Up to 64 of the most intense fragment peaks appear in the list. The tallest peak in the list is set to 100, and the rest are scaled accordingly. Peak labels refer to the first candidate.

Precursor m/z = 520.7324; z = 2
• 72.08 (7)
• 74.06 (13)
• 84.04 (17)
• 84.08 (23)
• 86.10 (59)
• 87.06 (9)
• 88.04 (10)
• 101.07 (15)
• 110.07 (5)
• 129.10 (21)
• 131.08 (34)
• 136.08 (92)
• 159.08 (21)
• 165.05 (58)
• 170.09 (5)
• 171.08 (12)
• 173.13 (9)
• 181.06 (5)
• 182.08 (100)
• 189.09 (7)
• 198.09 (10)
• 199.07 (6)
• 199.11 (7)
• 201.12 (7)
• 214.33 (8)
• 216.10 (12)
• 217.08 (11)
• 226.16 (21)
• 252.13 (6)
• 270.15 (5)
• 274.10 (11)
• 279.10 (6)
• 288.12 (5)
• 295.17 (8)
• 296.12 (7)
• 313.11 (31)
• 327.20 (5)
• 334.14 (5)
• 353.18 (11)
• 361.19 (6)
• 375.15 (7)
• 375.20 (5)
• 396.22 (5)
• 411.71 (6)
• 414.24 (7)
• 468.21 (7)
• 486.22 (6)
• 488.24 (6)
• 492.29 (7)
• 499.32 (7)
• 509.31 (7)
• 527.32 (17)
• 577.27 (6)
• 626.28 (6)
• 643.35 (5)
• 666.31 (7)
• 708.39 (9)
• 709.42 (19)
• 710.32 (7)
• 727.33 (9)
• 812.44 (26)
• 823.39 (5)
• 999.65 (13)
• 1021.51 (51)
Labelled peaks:
74.06  immonium T
87.06  immonium N
88.04  immonium D
131.08  a2
136.08  immonium Y
159.08  b2
182.08  y1
252.13  int(PTA-H2O)
270.15  int(PTA)
274.10  b3
279.10  y2-NH3
288.12  int(ADT)
296.12  y2
375.15  b4
468.21  y4
626.28  b7-H2O
666.31  y6
727.33  b8-H2O
Proposed peptides:
* SADTPTATNY (prob. 99%)
Modified residues: none
Formula: C43H65N11O19
Precursor error: +4.3 ppm
Intensity explained: 37%
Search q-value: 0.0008
Source protein: Ran-binding protein 3 (RANBP3, Q9H6Z4)
Organism: Homo sapiens
Observed mass: 1039.450 Da

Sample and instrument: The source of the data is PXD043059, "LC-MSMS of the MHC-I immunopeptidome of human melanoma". The analysed material came from Homo sapiens. Experimental condition: extract: MHC class I immunoprecipitated peptides. The peptides were not produced by a protease digestion step. Instrument | orbitrap.